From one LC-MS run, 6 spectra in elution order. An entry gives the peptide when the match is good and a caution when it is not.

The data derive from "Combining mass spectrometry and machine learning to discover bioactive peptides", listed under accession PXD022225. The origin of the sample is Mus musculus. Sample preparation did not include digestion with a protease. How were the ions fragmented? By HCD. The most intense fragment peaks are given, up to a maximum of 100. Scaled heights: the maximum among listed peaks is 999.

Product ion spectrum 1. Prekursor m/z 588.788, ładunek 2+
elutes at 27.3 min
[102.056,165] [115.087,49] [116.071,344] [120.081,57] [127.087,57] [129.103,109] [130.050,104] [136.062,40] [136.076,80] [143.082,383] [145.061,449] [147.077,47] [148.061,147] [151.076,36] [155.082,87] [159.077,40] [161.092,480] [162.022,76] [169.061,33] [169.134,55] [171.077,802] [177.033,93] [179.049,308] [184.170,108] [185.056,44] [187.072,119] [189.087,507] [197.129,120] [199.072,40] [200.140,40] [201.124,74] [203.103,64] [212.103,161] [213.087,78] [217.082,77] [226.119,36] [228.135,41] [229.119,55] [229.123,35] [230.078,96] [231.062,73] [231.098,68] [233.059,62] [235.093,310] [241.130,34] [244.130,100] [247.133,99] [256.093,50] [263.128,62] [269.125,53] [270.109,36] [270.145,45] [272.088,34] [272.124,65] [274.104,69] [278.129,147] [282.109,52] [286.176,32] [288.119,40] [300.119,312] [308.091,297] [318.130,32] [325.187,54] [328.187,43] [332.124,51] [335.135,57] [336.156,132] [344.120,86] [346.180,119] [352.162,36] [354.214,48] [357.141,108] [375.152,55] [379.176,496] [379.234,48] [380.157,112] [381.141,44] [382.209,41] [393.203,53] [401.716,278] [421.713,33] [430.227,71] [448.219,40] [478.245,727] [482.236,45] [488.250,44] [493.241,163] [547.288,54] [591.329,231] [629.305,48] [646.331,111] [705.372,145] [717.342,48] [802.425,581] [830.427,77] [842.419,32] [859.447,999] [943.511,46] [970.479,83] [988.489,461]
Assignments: y2 = 278.129 | y3 = 379.176 | y4 = 478.245 | y5 = 591.329 | y6 = 705.372 | y7 = 802.425 | y7 2+ = 401.716 | y8 = 859.447 | y8 2+ = 430.227 | y9 = 988.489 | b2 = 189.087 | b3 = 318.130 | b4 = 375.152 | y7-NH3 2+ = 393.203 | y8-NH3 = 842.419 | y8-NH3 2+ = 421.713 | y9-H2O = 970.479 | b2-H2O = 171.077 | b3-H2O = 300.119 | b4-H2O = 357.141 | a2 = 161.092 | int GP-CO = 127.087 | int GP = 155.082 | int EG-CO = 159.077 | int EG-H2O = 169.061 | int EG = 187.072 | int NL-CO = 200.140 | int VT = 201.124 | int TE-CO = 203.103 | int PN = 212.103 | int TE-H2O = 213.087 | int NL = 228.135 | int TE = 231.098 | int GPN = 269.125 | int TEG-H2O = 270.109 | int TEG = 288.119 | int PNL = 325.187 | int GPNL = 382.209 | E immonium = 102.056
Candidate sequences:
1. STEGPNLVTRC (confident)
Measured neutral mass: 1175.561 Da | Order not shown by the fragments: S1-T2, R10-C11

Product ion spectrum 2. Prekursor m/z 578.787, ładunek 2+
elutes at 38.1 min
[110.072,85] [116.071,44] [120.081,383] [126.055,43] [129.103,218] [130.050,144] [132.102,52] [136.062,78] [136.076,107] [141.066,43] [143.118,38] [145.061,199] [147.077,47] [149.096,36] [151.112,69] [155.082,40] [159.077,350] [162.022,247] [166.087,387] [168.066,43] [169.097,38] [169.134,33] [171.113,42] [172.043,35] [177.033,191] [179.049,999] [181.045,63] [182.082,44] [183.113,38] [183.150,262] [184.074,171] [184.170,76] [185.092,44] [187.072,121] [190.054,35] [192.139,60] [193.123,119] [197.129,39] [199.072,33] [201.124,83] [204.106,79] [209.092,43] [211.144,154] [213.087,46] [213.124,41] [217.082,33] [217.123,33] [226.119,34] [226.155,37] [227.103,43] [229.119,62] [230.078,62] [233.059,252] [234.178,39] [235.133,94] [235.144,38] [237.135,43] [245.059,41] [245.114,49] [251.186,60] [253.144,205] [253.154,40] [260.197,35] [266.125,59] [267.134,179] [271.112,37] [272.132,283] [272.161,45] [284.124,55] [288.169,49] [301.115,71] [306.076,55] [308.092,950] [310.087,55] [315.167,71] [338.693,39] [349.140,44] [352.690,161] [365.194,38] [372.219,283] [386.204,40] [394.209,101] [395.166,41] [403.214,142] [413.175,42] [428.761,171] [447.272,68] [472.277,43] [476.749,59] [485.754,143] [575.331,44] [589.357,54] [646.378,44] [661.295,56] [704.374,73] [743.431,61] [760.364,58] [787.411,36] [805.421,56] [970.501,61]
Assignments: y1 = 166.087 | y2 = 267.134 | y5 = 661.295 | y6 = 760.364 | y8 = 970.501 | y8 2+ = 485.754 | b2 = 187.072 | b3 = 284.124 | y8-H2O 2+ = 476.749 | a2 = 159.077 | H immonium = 110.072 | F immonium = 120.081
Candidate sequences:
1. DAPIVHQETF (fairly confident)
Measured neutral mass: 1155.559 Da | Order not shown by the fragments: D1-A2, H6-E8

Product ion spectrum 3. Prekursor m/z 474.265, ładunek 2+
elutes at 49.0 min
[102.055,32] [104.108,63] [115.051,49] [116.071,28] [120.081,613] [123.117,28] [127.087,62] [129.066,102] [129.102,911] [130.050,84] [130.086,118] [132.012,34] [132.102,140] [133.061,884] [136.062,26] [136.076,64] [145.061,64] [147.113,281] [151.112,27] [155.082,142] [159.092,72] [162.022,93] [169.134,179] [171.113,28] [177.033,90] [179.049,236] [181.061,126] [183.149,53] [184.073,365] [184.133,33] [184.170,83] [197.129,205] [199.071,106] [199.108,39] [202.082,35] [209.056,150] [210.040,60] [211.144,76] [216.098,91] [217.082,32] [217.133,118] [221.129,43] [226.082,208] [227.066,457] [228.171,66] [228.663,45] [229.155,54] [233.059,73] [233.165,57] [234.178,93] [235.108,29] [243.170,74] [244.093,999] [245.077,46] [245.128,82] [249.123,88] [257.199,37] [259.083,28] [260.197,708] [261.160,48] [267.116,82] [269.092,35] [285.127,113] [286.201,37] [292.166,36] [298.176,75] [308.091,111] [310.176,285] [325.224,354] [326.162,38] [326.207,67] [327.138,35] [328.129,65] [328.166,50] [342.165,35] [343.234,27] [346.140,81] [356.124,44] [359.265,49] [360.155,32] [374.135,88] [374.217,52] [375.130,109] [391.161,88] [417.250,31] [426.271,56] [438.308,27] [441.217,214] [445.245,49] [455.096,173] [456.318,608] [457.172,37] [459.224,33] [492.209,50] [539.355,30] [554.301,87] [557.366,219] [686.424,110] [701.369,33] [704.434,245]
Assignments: y1 = 132.102 | y2 = 260.197 | y3 = 359.265 | y4 = 456.318 | y4 2+ = 228.663 | y5 = 557.366 | y6 = 704.434 | b2 = 244.093 | b3 = 391.161 | b4 = 492.209 | y2-NH3 = 243.170 | y4-H2O = 438.308 | y5-H2O = 539.355 | y6-H2O = 686.424 | b2-H2O = 226.082 | b2-NH3 = 227.066 | b3-NH3 = 374.135 | a2 = 216.098 | int TPV = 298.176 | int PVK = 325.224 | int TPVK = 426.271 | int FTPV = 445.245 | F immonium = 120.081
Candidate sequences:
1. DQFTPVKI (confident)
Measured neutral mass: 946.515 Da | Order not shown by the fragments: D1-Q2

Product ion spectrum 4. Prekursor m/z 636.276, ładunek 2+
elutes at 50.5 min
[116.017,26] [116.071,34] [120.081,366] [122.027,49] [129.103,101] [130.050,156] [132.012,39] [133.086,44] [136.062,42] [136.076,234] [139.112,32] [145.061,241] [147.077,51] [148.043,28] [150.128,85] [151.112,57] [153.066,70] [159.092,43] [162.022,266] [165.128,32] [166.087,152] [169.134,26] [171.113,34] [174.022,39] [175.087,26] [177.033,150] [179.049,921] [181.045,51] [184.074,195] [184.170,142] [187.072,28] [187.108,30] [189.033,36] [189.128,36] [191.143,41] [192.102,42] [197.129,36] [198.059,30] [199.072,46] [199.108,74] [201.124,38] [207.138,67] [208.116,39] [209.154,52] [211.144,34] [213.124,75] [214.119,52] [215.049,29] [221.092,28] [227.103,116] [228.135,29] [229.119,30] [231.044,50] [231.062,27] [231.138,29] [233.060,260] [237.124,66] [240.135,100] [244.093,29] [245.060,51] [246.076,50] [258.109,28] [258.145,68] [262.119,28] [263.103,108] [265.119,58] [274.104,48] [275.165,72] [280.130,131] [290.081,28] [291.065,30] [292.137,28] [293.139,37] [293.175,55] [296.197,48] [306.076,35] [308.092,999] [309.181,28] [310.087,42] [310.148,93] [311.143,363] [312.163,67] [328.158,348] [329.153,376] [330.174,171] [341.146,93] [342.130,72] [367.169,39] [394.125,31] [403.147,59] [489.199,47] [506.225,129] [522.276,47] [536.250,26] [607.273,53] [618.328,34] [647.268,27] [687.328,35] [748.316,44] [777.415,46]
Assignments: y1 = 166.087 | y2 = 280.130 | y4 = 506.225 | y5 = 607.273 | b2 = 265.119 | y2-H2O = 262.119 | y2-NH3 = 263.103 | y4-NH3 = 489.199 | b6-H2O = 647.268 | b7-H2O = 748.316 | a2 = 237.124 | F immonium = 120.081 | Y immonium = 136.076
Candidate sequences:
1. YTGEDVTPENF (fairly confident)
Measured neutral mass: 1270.537 Da | Order not shown by the fragments: Y1-T2, G3-V6, P8-E9

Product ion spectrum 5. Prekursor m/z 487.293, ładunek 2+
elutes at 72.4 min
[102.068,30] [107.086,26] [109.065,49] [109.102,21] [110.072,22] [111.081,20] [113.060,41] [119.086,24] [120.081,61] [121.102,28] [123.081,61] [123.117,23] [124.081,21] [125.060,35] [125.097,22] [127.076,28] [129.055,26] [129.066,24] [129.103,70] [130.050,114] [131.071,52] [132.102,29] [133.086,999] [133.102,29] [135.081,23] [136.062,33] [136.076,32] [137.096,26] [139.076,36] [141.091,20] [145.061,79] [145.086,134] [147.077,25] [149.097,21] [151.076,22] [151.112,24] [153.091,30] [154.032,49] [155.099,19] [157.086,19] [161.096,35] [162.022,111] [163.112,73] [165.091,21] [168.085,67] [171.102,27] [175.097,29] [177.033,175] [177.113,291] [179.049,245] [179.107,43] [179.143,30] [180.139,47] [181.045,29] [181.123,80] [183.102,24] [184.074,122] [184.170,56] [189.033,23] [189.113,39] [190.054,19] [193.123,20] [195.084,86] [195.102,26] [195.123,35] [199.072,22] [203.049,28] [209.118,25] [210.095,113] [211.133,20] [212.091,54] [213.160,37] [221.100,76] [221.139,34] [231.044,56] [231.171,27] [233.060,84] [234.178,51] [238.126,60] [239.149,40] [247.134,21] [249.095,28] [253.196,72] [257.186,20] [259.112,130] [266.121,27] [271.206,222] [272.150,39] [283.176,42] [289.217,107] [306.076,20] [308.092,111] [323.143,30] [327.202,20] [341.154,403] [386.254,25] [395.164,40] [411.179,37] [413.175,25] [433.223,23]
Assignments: nothing assigned
Candidate sequences: unassigned
Measured neutral mass: 972.571 Da

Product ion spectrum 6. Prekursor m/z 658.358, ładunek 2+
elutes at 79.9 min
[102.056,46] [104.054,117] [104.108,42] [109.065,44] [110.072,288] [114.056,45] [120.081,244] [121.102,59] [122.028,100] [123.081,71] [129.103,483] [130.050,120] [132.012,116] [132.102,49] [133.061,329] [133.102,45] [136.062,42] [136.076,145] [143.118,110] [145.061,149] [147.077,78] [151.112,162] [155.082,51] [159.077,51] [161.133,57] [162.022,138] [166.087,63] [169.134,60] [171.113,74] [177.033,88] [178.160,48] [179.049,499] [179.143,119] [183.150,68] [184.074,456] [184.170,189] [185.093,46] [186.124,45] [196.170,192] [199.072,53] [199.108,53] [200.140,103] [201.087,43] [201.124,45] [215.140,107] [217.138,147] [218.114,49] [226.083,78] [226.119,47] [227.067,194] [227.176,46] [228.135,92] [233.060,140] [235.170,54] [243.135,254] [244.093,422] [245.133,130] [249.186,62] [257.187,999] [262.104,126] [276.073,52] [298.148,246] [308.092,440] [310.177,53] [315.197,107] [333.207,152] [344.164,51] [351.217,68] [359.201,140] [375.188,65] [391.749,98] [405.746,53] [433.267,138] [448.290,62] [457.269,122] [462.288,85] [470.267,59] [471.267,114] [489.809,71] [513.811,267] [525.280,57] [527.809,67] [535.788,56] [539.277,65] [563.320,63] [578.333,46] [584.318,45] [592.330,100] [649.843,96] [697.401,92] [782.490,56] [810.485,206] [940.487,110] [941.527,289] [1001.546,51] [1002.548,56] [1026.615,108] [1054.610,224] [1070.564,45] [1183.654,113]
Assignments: y1 = 133.061 | y2 = 262.104 | y3 = 375.188 | b1 = 114.056 | b5 = 584.318 | b6 = 697.401 | b7 = 810.485 | b7 2+ = 405.746 | b8 = 941.527 | b8 2+ = 471.267 | b9 = 1054.610 | b9 2+ = 527.809 | b10 = 1183.654 | b10 2+ = 592.330 | y2-H2O = 244.093 | a7 = 782.490 | a9 = 1026.615 | parent-NH3 2+ = 649.843 | E immonium = 102.056 | M immonium = 104.054
Candidate sequences:
1. (ac)-AGKRELLMLEN (fairly confident)
Measured neutral mass: 1314.701 Da | Order not shown by the fragments: G2-E5